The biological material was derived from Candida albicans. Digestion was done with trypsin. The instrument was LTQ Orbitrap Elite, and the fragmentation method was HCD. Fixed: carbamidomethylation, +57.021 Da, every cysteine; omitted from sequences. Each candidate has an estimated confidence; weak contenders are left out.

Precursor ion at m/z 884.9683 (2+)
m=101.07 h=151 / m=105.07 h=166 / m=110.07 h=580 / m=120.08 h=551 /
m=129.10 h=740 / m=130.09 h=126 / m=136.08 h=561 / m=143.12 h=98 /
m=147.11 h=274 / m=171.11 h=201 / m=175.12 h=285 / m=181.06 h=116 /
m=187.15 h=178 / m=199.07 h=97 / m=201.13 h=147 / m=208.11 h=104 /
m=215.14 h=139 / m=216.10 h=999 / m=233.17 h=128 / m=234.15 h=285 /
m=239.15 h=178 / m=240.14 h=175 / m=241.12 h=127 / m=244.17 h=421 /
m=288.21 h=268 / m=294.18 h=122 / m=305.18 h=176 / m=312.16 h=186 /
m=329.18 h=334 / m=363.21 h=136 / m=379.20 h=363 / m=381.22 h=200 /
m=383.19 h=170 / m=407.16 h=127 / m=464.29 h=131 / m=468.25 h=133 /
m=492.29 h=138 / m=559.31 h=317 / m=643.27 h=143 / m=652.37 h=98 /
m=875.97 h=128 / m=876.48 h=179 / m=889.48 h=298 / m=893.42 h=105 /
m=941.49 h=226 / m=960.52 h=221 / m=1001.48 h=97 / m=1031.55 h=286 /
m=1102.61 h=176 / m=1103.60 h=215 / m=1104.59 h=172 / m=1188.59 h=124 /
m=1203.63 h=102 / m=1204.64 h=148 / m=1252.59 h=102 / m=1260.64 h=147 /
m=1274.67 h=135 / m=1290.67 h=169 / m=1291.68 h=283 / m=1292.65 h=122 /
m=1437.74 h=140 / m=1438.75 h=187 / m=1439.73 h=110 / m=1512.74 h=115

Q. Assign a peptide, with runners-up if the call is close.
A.
* KQFIDDLEQALYASK | 99%

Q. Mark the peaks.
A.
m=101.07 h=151 Q immonium / m=105.07 h=166 unknown / m=110.07 h=580 unknown / m=120.08 h=551 F immonium /
m=129.10 h=740 y(1)-18 / m=130.09 h=126 y(1)-17 / m=136.08 h=561 Y immonium / m=143.12 h=98 unknown /
m=147.11 h=274 y(1) / m=171.11 h=201 unknown / m=175.12 h=285 unknown / m=181.06 h=116 unknown /
m=187.15 h=178 unknown / m=199.07 h=97 unknown / m=201.13 h=147 unknown / m=208.11 h=104 unknown /
m=215.14 h=139 unknown / m=216.10 h=999 unknown / m=233.17 h=128 unknown / m=234.15 h=285 y(2) /
m=239.15 h=178 b(2)-18 / m=240.14 h=175 b(2)-17 / m=241.12 h=127 unknown / m=244.17 h=421 unknown /
m=288.21 h=268 unknown / m=294.18 h=122 unknown / m=305.18 h=176 y(3) / m=312.16 h=186 unknown /
m=329.18 h=334 unknown / m=363.21 h=136 unknown / m=379.20 h=363 unknown / m=381.22 h=200 unknown /
m=383.19 h=170 unknown / m=407.16 h=127 unknown / m=464.29 h=131 unknown / m=468.25 h=133 y(4) /
m=492.29 h=138 unknown / m=559.31 h=317 unknown / m=643.27 h=143 unknown / m=652.37 h=98 y(6) /
m=875.97 h=128 precursor-18(2+) / m=876.48 h=179 unknown / m=889.48 h=298 unknown / m=893.42 h=105 unknown /
m=941.49 h=226 unknown / m=960.52 h=221 unknown / m=1001.48 h=97 unknown / m=1031.55 h=286 unknown /
m=1102.61 h=176 unknown / m=1103.60 h=215 unknown / m=1104.59 h=172 unknown / m=1188.59 h=124 b(10) /
m=1203.63 h=102 unknown / m=1204.64 h=148 unknown / m=1252.59 h=102 y(11) / m=1260.64 h=147 unknown /
m=1274.67 h=135 unknown / m=1290.67 h=169 unknown / m=1291.68 h=283 unknown / m=1292.65 h=122 unknown /
m=1437.74 h=140 unknown / m=1438.75 h=187 unknown / m=1439.73 h=110 unknown / m=1512.74 h=115 y(13)

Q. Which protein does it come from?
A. 6-phosphogluconate dehydrogenase, decarboxylating (DOR14, O13287), residues 344 to 358 (shared; other genes: 1).

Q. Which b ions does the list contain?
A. b10.

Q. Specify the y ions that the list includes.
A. y1, y2, y3, y4, y6, y11 and y13.

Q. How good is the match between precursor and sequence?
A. m/z (calc) = 884.9594; error = +10.0 ppm.